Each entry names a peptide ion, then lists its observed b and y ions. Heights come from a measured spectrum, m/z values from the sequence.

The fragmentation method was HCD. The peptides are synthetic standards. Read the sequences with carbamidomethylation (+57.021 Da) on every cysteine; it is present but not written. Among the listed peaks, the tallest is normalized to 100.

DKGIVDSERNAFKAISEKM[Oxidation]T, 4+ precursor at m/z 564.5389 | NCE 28
- 120.066 (9) y1+
- 244.129 (22) b2+
- 267.101 (12) y2+
- 301.151 (5) b3+
- 362.681 (4) y6++
- 395.196 (7) y3+
- 398.199 (2) y7++
- 414.235 (7) b4+
- 462.247 (4) y8++
- 511.267 (18) b14+++
- 513.303 (3) b5+
- 524.238 (5) y4+
- 535.781 (38) y9++
- 543.275 (23) y14+++
- 548.962 (10) b15+++
- 557.778 (3) b10++
- 581.617 (3) y15+++
- 593.297 (12) b11++
- 611.271 (34) y5+
- 614.640 (23) y16+++
- 628.330 (9) b6+
- 652.335 (10) y17+++
- 663.685 (24) b18+++
- 666.831 (18) b12++
- 671.342 (100) y18+++
- 712.697 (3) b19+++
- 724.355 (12) y6+
- 730.878 (13) b13++
- 766.397 (7) b14++
- 795.392 (12) y7+
- 814.409 (1) y14++
- 871.923 (2) y15++
- 921.457 (2) y16++
- 923.487 (1) y8+

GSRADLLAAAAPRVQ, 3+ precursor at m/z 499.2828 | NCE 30
- 147.076 (1) y1+
- 250.153 (7) y4++
- 285.672 (3) y5++
- 300.659 (2) b6++
- 357.201 (3) b7++
- 372.199 (1) b4+
- 392.719 (12) b8++
- 428.238 (10) b9++
- 463.756 (2) b10++
- 487.226 (6) b5+
- 499.299 (100) y4+
- 570.336 (24) y5+
- 600.310 (17) b6+
- 641.373 (29) y6+
- 712.410 (16) y7+
- 713.394 (23) b7+
- 783.447 (12) y8+
- 784.431 (24) b8+
- 855.468 (10) b9+
- 926.505 (4) b10+

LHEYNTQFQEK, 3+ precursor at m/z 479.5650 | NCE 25
- 147.113 (9) y1+
- 251.150 (16) b2+
- 276.155 (9) y2+
- 329.153 (6) b5++
- 340.174 (3) y5++
- 379.677 (28) b6++
- 380.193 (10) b3+
- 390.698 (7) y6++
- 404.214 (12) y3+
- 443.706 (1) b7++
- 517.241 (2) b8++
- 543.256 (12) b4+
- 551.282 (100) y4+
- 645.791 (1) b10++
- 657.299 (28) b5+
- 662.302 (15) y10++
- 679.341 (20) y5+
- 758.347 (8) b6+
- 780.389 (5) y6+
- 886.405 (4) b7+

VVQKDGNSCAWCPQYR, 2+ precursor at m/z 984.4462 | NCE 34
- 175.119 (23) y1+
- 199.144 (21) b2+
- 327.203 (17) b3+
- 563.294 (100) y4+
- 723.324 (58) y5+
- 821.348 (28) y13++
- 885.378 (12) y14++
- 909.404 (49) y6+
- 934.912 (14) y15++
- 980.441 (34) y7+
- 1140.471 (31) y8+
- 1227.503 (51) y9+
- 1341.546 (18) y10+
- 1398.568 (62) y11+
- 1513.595 (65) y12+
- 1641.690 (24) y13+

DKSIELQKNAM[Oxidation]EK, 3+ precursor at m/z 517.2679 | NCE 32
- 147.113 (15) y1+
- 244.129 (27) b2+
- 276.155 (7) y2+
- 287.148 (2) b5++
- 331.161 (11) b3+
- 343.690 (1) b6++
- 368.687 (9) y6++
- 423.191 (7) y3+
- 432.716 (4) y7++
- 444.245 (6) b4+
- 489.258 (20) y8++
- 494.228 (13) y4+
- 528.788 (1) b9++
- 553.779 (22) y9++
- 564.306 (1) b10++
- 573.288 (13) b5+
- 608.271 (32) y5+
- 610.321 (18) y10++
- 653.837 (100) y11++
- 686.372 (7) b6+
- 702.345 (1) b12++
- 717.885 (1) y12++
- 736.366 (22) y6+
- 814.430 (3) b7+
- 864.424 (8) y7+
- 977.508 (5) y8+
- 1106.551 (5) y9+